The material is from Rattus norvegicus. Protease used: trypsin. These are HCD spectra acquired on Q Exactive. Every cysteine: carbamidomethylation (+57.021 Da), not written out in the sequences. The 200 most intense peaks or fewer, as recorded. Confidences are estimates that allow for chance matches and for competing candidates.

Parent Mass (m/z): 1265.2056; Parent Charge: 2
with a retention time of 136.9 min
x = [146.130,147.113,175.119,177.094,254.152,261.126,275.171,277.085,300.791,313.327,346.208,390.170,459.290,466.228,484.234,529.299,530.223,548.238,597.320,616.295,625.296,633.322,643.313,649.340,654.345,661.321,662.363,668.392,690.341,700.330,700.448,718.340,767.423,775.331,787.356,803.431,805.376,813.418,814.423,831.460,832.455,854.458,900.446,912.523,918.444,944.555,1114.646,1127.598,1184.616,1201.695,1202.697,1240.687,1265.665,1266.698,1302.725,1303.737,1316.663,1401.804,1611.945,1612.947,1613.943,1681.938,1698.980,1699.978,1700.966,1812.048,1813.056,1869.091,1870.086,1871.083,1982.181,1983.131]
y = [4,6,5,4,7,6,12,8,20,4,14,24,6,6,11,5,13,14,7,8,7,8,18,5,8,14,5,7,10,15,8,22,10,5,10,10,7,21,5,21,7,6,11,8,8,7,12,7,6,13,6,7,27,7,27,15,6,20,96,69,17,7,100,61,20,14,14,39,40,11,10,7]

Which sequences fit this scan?
GTLM[+15.9949]ELGISPIVTSGLIMQLLAGAK
Probability correct: 0.99

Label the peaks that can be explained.
147.11 y1; 275.17 y3; 346.21 y4; 459.29 y5; 831.46 y8; 944.56 y9; 1114.65 y11; 1201.70 y12; 1302.73 y13; 1401.80 y14; 1611.95 y16; 1698.98 y17; 1812.05 y18; 1869.09 y19; 1982.18 y20; 548.24 b5; 661.32 b6; 718.34 b7; 918.44 b9; 1681.94 y17-NH3; 254.15 b3-H2O; 530.22 b5-H2O; 597.32 b6-CH4SO; 643.31 b6-H2O; 654.35 b7-CH4SO; 700.33 b7-H2O; 767.42 b8-CH4SO; 813.42 b8-H2O; 854.46 b9-CH4SO; 900.45 b9-H2O; 633.32 a6; 261.13 internal LM[+15.9949]; 277.09 internal M[+15.9949]E; 390.17 internal LM[+15.9949]E; 814.42 b8-H2O isotope; 1202.70 y12 isotope; 1303.74 y13 isotope; 1612.95 y16 isotope; 1613.94 y16 2nd isotope; 1699.98 y17 isotope; 1813.06 y18 isotope; 1870.09 y19 isotope; 1871.08 y19 2nd isotope